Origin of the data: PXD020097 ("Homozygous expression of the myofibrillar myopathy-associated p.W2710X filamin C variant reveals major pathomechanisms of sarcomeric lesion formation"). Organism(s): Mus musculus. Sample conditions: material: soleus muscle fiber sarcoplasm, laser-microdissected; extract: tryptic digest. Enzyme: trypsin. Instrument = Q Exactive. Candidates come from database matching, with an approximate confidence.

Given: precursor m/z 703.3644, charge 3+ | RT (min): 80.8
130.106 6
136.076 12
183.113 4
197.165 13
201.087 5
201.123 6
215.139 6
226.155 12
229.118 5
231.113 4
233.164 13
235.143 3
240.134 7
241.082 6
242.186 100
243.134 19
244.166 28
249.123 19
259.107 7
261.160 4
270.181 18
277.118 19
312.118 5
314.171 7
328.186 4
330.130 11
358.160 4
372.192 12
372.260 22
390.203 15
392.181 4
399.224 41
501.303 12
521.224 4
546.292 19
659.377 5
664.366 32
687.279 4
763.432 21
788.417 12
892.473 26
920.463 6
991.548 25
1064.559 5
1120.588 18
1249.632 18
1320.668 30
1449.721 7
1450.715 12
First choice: [Carbamidomethyl]-VIEFLEAEEVEVYEKPK
Certainty: more likely than not
Competing matches: none in contention
Precursor neutral mass: 2107.071 Da
Labelled peaks:
- Imm-Y, 136.076
- int EA, 201.087
- int EV-CO, 201.123
- int IE-CO, 215.139
- y2-H2O+, 226.155
- int EV, 229.118
- int FL-CO, 233.164
- a2+, 242.186
- int IE, 243.134
- y2+, 244.166
- int EF-CO, 249.123
- int EF-H2O, 259.107
- int FL, 261.160
- b2+, 270.181
- int EF, 277.118
- int EAE-H2O, 312.118
- int LEA, 314.171
- int VEV, 328.186
- int EAE, 330.130
- int EEV, 358.160
- int IEF-H2O, 372.192
- y3+, 372.260
- int IEF, 390.203
- int EVY, 392.181
- b3+, 399.224
- y4+, 501.303
- int EVYE, 521.224
- b4+, 546.292
- b5+, 659.377
- y5+, 664.366
- y6+, 763.432
- b6+, 788.417
- y7+, 892.473
- y8+, 991.548
- y9+, 1120.588
- y10+, 1249.632
- y11+, 1320.668
- y12+, 1449.721